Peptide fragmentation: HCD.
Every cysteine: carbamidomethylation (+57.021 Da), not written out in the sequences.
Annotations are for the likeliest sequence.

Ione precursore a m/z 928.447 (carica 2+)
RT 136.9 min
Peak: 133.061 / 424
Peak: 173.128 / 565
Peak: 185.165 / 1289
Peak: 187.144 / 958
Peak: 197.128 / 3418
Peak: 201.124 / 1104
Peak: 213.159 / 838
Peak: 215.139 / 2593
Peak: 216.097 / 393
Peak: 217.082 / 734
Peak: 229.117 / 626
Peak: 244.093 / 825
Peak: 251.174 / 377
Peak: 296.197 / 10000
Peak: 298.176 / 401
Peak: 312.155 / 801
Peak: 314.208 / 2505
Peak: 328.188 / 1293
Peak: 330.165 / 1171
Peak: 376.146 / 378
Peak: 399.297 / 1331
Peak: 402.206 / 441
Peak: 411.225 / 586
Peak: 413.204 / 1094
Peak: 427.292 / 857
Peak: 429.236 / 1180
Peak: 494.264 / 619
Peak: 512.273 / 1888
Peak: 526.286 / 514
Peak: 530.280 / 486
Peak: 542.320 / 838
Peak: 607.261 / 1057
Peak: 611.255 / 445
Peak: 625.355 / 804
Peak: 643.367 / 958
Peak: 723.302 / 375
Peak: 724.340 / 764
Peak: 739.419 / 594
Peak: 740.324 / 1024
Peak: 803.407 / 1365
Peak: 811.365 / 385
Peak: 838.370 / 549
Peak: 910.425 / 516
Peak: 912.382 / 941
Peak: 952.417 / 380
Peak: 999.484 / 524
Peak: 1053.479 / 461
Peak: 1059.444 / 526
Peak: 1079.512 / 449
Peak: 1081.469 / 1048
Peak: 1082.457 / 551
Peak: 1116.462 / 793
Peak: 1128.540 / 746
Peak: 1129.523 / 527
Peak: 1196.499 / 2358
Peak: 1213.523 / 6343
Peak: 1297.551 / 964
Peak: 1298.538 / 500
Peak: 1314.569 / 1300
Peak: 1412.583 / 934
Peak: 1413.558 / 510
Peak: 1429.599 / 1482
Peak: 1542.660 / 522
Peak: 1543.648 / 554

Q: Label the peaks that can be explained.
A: 133.061 y1; 173.128 int. TV-CO; 185.165 int. VI-CO; 187.144 a2; 197.128 b2-H2O; 201.124 int. TV; 213.159 int. VI; 215.139 b2; 217.082 int. DT; 229.117 int. ID; 244.093 y2-H2O; 296.197 b3-H2O; 312.155 int. IDT-H2O; 314.208 b3; 328.188 int. VID; 330.165 int. IDT; 376.146 y3; 399.297 a4; 427.292 b4; 429.236 int. TVID; 542.320 b5; 607.261 y11 2+; 611.255 int. PGFGDH; 625.355 b6-H2O; 643.367 b6; 723.302 y6-NH3; 912.382 y8; 1059.444 y9; 1116.462 y10; 1196.499 y11-NH3; 1213.523 y11; 1297.551 y12-NH3; 1314.569 y12; 1412.583 y13-NH3; 1429.599 y13

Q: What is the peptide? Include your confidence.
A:
  LTVIDTPGFGDHINNEN (confidence 99%)

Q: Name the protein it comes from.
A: Septin-9 (SEPTIN9, Q9UHD8), residues 358 to 374.

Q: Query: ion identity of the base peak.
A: The ion observed at m/z 296.197 is b3-H2O. It represents the first 3 residues (LTV), charge 1+ after loss of water.